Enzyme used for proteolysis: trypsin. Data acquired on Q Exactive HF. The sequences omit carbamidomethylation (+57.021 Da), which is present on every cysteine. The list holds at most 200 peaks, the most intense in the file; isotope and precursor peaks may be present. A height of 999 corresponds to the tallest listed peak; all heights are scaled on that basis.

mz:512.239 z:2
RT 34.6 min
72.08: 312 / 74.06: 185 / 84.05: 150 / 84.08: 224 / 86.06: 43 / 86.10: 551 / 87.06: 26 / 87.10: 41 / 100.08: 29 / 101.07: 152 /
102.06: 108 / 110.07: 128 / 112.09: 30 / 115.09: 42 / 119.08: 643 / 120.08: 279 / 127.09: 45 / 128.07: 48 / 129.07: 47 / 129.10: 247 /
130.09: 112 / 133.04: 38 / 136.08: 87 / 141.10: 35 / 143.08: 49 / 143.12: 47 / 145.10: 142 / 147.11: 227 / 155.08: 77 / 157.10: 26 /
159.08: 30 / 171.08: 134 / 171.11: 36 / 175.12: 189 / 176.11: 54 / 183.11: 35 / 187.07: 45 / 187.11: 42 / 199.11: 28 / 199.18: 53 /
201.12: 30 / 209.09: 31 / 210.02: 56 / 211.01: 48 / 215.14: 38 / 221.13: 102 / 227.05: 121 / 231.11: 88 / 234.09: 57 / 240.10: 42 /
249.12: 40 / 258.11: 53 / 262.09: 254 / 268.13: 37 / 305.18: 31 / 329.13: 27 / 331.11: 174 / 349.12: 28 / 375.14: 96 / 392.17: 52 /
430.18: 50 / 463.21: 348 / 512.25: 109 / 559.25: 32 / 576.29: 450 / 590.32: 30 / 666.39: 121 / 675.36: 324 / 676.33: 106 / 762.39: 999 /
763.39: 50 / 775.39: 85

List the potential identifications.
TCSVIACGR
Match confidence: very high, 99%
Close rivals: none

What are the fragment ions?
  762.39 y7
  86.10 immonium L/I
  576.29 y5
  463.21 y4
  675.36 y6
  72.08 immonium V
  262.09 b2
  175.12 y1
  74.06 a1
  331.11 b3-H2O
  375.14 y3-NH3
  234.09 a2
  392.17 y3
  430.18 b4-H2O
  763.39 y7 M+1
  187.11 SV internal
  87.10 immonium L/I M+1
  133.04 immonium C(cam)
  112.09 immonium R-NH3
  349.12 b3

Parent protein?
Mannose-binding protein A (Mbl1, P39039), residues 30 to 38.

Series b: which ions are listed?
b2 and b3.

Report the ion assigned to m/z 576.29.
You are looking at y5 at m/z 576.29, which corresponds to the last 5 residues (IACGR), charge 1+.

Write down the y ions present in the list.
y1, y3, y4, y5, y6 and y7.